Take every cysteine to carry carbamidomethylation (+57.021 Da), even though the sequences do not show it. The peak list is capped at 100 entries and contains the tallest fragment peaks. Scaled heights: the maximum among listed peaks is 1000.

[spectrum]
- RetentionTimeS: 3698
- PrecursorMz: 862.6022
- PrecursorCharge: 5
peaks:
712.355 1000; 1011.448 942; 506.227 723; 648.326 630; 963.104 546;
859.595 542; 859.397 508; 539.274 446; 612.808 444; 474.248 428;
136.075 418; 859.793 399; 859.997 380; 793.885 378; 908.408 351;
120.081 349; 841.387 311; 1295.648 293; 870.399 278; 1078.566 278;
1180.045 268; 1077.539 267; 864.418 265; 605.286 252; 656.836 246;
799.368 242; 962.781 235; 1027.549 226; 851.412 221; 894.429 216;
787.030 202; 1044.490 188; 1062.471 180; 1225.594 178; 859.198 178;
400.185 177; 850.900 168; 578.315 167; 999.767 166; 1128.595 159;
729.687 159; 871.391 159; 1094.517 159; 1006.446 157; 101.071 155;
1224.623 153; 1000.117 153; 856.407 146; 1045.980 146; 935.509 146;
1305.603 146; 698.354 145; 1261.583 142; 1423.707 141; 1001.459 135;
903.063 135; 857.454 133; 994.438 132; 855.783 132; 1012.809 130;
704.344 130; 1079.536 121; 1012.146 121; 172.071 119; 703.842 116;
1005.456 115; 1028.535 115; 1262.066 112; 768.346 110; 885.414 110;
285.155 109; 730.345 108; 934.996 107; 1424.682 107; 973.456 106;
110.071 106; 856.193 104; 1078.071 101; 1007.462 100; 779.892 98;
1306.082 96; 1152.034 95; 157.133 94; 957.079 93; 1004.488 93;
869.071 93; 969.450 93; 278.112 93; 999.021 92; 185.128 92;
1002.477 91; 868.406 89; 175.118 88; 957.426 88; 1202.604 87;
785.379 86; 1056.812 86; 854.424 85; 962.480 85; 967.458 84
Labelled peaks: 175.118 -> y1+ +R; 474.248 -> y4+ +PAM; 605.286 -> y5+ +M; 799.368 -> y7+ +GH; 400.185 -> y7++; 1011.448 -> y9+ +PD; 506.227 -> y9++; 1044.490 -> y19++; 729.687 -> y20+++ +V; 1180.045 -> y22++ +GD; 787.030 -> y22+++; 870.399 -> y24+++ +SY; 908.408 -> y25+++ +N; 1005.456 -> y27+++ +QY; 172.071 -> b2+ +NG; 285.155 -> b3+ +L; 578.315 -> b5+ +HR; 1077.539 -> b10+; 539.274 -> b10++; 612.808 -> b11++ +F; 1295.648 -> b12+ +A; 648.326 -> b12++; 1423.707 -> b13+ +Q; 712.355 -> b13++; 793.885 -> b14++ +Y; 850.900 -> b15++ +N; 894.429 -> b16++ +S; 1261.583 -> b24++; 841.387 -> b24+++; 703.842 -> b13-NH3++; 785.379 -> b14-NH3++; 885.414 -> b16-H2O++; 859.198 -> precursor-NH3^5; 278.112 -> internal YN; 101.071 -> immonium Q; 110.071 -> immonium H; 120.081 -> immonium F; 136.075 -> immonium Y; 704.344 -> b13-NH3++ isotope; 859.397 -> precursor-NH3^5 isotope; 859.595 -> precursor-NH3^5 2nd isotope; 859.793 -> precursor-NH3^5 3rd isotope
Best hit: NGLHRPVSTDFAQYNSYGDVSGGVRDYQTLPDGHMPAMR 0.99
Formula: C185H278N56O60S2
Residues whose order the peaks leave open: N1-G2, H4-R5, P6-D10, G18-D19, S21-V24, R25-L30, P31-D32, G33-H34, P36-M38

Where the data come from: The sample derives from Homo sapiens. Peptides were generated by digestion with trypsin. Peptide fragmentation: HCD.